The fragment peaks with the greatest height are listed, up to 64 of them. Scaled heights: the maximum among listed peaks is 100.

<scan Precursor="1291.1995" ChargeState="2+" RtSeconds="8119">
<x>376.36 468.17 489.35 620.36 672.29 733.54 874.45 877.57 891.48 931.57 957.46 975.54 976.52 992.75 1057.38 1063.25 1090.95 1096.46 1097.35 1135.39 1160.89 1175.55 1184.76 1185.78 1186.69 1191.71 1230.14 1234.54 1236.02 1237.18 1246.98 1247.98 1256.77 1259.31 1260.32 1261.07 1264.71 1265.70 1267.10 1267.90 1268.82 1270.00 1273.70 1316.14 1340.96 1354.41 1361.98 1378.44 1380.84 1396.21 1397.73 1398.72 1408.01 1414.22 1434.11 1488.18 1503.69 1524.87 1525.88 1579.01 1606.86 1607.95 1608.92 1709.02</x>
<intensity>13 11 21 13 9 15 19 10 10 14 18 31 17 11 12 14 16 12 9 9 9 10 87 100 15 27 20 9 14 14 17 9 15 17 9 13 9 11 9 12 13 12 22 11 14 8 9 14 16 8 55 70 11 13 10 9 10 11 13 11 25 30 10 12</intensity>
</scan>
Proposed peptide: (+229.16)-GDSFTHTPPLDPQELDILK(+229.16)
Probability correct: 90%
Other possibilities: none found
Molecular formula: C111[13C]8H187N25[15N]2O36
Calculated mass: 2580.3841 Da
Precursor error: +0.1 ppm
Intensity explained: 29%
Backbone bonds with an ion: 4 of 18
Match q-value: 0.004
Species: Homo sapiens
What each peak is: {"376.36": "y1", "489.35": "y2 or b3", "874.45": "b6", "957.46": "b7-H2O", "975.54": "b7", "976.52": "b7+i", "1184.76": "y8", "1264.71": "b10-H2O", "1397.73": "b11", "1606.86": "y12", "1607.95": "y12+i"}

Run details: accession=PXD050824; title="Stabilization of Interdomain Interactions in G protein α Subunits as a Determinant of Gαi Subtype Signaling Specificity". Organism of origin: Homo sapiens. Proteins were digested with trypsin. Which instrument and fragmentation? Orbitrap Fusion and CID. Low-resolution MS/MS; allow 0.5 m/z on fragment masses.